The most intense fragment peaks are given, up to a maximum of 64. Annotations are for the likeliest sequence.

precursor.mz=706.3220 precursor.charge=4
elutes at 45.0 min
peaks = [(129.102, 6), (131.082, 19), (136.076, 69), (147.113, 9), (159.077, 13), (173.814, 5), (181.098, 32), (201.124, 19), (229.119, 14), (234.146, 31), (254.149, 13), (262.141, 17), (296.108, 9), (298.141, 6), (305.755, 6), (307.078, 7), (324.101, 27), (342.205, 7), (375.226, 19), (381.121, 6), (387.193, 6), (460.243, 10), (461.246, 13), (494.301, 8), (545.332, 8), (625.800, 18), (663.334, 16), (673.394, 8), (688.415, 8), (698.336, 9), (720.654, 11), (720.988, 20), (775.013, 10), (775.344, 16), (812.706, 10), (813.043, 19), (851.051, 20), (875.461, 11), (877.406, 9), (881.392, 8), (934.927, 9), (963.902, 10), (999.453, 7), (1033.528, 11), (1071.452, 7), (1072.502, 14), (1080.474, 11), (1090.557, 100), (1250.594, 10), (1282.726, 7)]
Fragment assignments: y1 = 147.113, y2 = 234.146, y7 = 881.392, y14++ = 877.406, y15++ = 934.927, y18+++ = 775.013, y19+++ = 812.706, y20+++ = 851.051, b2 = 159.077, b4 = 387.193, b6 = 663.334, b17++ = 1080.474, b17+++ = 720.654, y1-H2O = 129.102, b3-H2O = 254.149, b17-H2O++ = 1071.452, a2 = 131.082, int(IDL) = 342.205, immonium Y = 136.076, b17+++ 13C = 720.988, y18+++ 13C = 775.344, y19+++ 13C = 813.043
Peptide: GTIDLYYQDHQENINHW(+31.99)VSQDSK, probability 85%
Elemental formula: C122H176N34O44; Error: +0.3 ppm; Explained intensity: 45%; Cleavages seen: 11 of 22; Organism: Aspergillus oryzae

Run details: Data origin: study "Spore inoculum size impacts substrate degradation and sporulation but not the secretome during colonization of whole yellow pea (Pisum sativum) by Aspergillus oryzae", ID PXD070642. Species in the dataset: Lathyrus oleraceus and Aspergillus oryzae RIB40. The study asks how spore inoculum size affects solid-state fermentation of whole yellow pea by Aspergillus oryzae, grown for 7 days. Aqueous extracts of colonized peas from different inoculum sizes were compared by secretome proteomics, alongside enzyme assays, colonization, biomass loss and sporulation. Experimental condition: material: aqueous extract of colonized pea; time: 7 days; medium: whole yellow pea (solid-state fermentation). Protein cleavage by trypsin. The spectra were recorded on Orbitrap Exploris 480.